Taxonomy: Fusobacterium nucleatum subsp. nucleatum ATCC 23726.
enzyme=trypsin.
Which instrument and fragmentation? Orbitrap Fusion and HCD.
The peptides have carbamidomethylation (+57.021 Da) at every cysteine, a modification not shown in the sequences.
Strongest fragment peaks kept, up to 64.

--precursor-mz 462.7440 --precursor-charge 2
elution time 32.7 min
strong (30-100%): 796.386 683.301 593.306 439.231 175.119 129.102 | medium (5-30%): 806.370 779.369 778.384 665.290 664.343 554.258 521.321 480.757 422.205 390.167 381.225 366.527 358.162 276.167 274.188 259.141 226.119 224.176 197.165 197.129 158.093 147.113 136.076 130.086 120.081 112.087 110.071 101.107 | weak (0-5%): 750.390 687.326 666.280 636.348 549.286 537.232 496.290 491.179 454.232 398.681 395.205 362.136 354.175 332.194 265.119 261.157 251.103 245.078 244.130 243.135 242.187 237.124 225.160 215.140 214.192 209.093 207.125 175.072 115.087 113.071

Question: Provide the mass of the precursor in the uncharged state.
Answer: Using (m/z − 1.00728) × 2, the mass is 923.473 Da.

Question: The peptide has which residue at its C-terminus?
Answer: Arginine, symbol R.

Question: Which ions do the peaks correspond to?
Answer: 796.386 [y6], 683.301 [y5], 439.231 [y3], 175.119 [y1], 554.258 [y4], 259.141 [y2-NH3], 358.162 [internal LED], 136.076 [imm Y], 665.290 [y5-H2O], 158.093 [y1-NH3], 224.176 [b2-H2O], 422.205 [y3-NH3], 101.107 [a1], 276.167 [y2], 112.087 [imm R-NH3], 245.078 [internal ED], 537.232 [y4-NH3], 225.160 [b2-NH3], 265.119 [internal YT], 243.135 [internal LE], 215.140 [internal LE-CO], 454.232 [parent-NH3^2], 666.280 [y5-NH3], 242.187 [b2], 214.192 [a2], 237.124 [internal YT-CO]

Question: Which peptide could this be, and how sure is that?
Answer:
1. KLEDYTR	99%

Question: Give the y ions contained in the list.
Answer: y1, y2, y3, y4, y5 and y6.

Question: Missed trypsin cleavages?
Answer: Number missed: 1, directly after K1.